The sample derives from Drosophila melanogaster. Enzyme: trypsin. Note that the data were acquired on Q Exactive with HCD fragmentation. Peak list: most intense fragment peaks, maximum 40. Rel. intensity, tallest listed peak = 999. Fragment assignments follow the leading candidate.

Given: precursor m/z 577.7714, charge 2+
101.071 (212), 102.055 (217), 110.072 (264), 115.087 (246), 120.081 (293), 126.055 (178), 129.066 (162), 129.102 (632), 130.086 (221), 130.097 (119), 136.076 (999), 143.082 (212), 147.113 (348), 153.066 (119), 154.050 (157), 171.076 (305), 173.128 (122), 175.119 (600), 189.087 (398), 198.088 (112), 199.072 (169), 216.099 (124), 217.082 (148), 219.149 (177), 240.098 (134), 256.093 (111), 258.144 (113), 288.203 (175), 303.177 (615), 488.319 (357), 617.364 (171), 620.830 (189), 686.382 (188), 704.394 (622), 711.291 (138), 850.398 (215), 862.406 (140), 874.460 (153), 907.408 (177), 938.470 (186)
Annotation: 102.06 a1 | 175.12 y1 | 189.09 a2 | 199.07 b2-H2O | 217.08 b2 | 288.20 y2 | 488.32 y4 | 617.36 y5 | 686.38 y6-H2O | 704.39 y6 | 874.46 y8-CH4SO
Match: ESSM[+15.9949]SESLLR
Match probability: 0.99
Formula: C45H79N13O20S | Precursor error: -0.2 ppm | Matched intensity: 31% | From protein: Kinesin-like kinetochore motor protein CENP-meta (cmet, Q9NCG0) | Measured neutral mass: 1153.528 Da